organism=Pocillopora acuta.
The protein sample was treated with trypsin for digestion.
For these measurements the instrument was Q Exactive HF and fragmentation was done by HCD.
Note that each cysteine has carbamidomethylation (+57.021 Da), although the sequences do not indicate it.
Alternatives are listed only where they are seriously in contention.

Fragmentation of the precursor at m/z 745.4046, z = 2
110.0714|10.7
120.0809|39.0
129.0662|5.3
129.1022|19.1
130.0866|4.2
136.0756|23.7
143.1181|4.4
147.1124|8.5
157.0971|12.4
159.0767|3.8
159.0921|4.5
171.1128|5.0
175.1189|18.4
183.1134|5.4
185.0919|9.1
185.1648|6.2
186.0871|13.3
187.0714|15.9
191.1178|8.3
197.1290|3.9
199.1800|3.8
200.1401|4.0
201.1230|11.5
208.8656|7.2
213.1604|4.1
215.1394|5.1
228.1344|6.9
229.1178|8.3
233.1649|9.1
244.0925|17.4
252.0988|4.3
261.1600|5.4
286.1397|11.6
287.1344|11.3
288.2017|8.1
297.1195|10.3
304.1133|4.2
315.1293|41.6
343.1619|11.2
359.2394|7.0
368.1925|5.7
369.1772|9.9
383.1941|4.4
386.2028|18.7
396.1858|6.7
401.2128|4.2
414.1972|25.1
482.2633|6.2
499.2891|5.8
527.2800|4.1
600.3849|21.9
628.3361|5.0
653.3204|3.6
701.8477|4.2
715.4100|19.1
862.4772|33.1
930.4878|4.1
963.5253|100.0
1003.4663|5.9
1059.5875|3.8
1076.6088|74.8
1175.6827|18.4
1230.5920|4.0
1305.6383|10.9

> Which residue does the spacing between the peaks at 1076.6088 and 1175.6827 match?
It works out to 99.0739, which fits valine (V) (residue mass 99.0684).

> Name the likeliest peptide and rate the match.
AGGEVITFDQLALR
Conf.: firm, 99%

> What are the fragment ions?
{"120.0809": "imm F", "129.0662": "b2", "159.0767": "int GE-CO", "175.1189": "y1", "185.1648": "int VI-CO", "186.0871": "b3", "187.0714": "int GE", "197.1290": "int IT-H2O", "201.1230": "int EV-CO", "213.1604": "int VI", "215.1394": "int IT", "229.1178": "int EV", "244.0925": "int DQ", "286.1397": "int GEV", "287.1344": "a4", "288.2017": "y2", "297.1195": "b4-H2O", "315.1293": "b4", "343.1619": "int GGEV", "359.2394": "y3", "386.2028": "a5", "396.1858": "b5-H2O", "414.1972": "b5", "482.2633": "y8++", "499.2891": "a6", "527.2800": "b6", "600.3849": "y5", "628.3361": "b7", "715.4100": "y6", "862.4772": "y7", "963.5253": "y8", "1059.5875": "y9-NH3", "1076.6088": "y9", "1175.6827": "y10"}

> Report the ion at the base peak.
The ion y8 accounts for m/z 963.5253: the last 8 residues (TFDQLALR), charge 1+.